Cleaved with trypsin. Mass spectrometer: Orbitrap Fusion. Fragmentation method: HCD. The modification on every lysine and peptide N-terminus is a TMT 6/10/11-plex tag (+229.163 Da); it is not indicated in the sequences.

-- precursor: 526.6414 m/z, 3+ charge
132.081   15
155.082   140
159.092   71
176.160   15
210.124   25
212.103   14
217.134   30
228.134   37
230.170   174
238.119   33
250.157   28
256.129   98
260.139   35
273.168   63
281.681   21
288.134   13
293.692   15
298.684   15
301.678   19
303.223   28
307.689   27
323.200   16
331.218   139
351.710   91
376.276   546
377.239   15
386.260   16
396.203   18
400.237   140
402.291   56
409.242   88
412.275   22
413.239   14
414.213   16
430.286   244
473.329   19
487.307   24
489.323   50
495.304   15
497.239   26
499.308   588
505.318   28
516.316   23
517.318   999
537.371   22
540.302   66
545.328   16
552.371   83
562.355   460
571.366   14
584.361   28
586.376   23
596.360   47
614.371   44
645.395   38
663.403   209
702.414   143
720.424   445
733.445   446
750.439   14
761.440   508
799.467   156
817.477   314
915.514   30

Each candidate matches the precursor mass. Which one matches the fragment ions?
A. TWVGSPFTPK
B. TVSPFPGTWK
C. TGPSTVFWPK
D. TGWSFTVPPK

Answer: B

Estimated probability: 99%
Marked peaks: 155.082: int. PG, 159.092: immonium W, 230.170: whole tag, 238.119: int. PGT-18, 256.129: int. PGT, 260.139: int. TW-28, 273.168: y2-17^2, 281.681: y2^2, 288.134: int. TW, 303.223: a1, 323.200: y3-18^2, 331.218: b1, 351.710: y4-18^2, 376.276: y1, 400.237: y5-18^2, 402.291: a2, 409.242: y5^2, 412.275: b2-18, 430.286: b2, 489.323: a3, 499.308: b3-18, 517.318: b3, 545.328: y2-17, 562.355: y2, 586.376: a4, 596.360: b4-18, 614.371: b4, 645.395: y3-18, 663.403: y3, 702.414: y4-18, 720.424: y4, 733.445: a5, 761.440: b5, 799.467: y5-18, 817.477: y5, 915.514: b7